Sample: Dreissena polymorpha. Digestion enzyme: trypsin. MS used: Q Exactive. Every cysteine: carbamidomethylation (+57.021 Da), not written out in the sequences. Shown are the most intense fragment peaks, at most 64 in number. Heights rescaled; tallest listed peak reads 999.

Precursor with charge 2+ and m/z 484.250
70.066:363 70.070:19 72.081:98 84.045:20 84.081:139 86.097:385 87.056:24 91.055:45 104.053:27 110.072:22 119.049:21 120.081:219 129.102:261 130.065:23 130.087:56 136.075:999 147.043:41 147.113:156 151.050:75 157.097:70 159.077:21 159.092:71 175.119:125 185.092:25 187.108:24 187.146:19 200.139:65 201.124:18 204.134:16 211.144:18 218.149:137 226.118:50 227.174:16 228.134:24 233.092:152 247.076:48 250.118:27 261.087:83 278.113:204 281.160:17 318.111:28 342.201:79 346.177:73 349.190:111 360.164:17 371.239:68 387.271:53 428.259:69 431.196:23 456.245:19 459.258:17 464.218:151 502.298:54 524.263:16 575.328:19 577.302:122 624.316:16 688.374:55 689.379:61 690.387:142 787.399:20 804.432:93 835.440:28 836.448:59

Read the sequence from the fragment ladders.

The neutral mass of the precursor (m/z 484.250, 2+) is 966.485 Da.

Take water plus a proton (19.018) as the start and read the y series from the C-terminus:
y1 147.113: +128.095 = K
y2 218.149: +71.036 = A
y3 349.190: +131.041 = M
y4 464.218: +115.028 = D
y5 577.302: +113.084 = L/I
y6 690.387: +113.085 = L/I
y7 804.432: +114.045 = N
Intact peptide (MH+) less the final y ion: 163.06 = Y

Answer: the peptide is YNLLDMAK, with calculated mass 966.484 Da. The masses do not tell L from I, so that choice is not read from the ladders.

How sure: 99%
Fragment ions: y1 +K 147.11; y2 +A 218.15; y3 +M 349.19; y4 +D 464.22; y5 +L 577.30; y6 +L 690.39; y7 +N 804.43; b2 +YN 278.11; y1-H2O 129.10; y1-NH3 130.09; y2-H2O 200.14; y2-NH3 201.12; y7-NH3 787.40; b2-NH3 261.09; a2 250.12; int LL 227.17; int NL 228.13; int DM 247.08; int DMA 318.11; int LLD 342.20; int LDMA 431.20; int NLLD 456.25; K-NH3 immonium 84.08; L/I immonium 86.10; N immonium 87.06; M immonium 104.05; Y immonium 136.08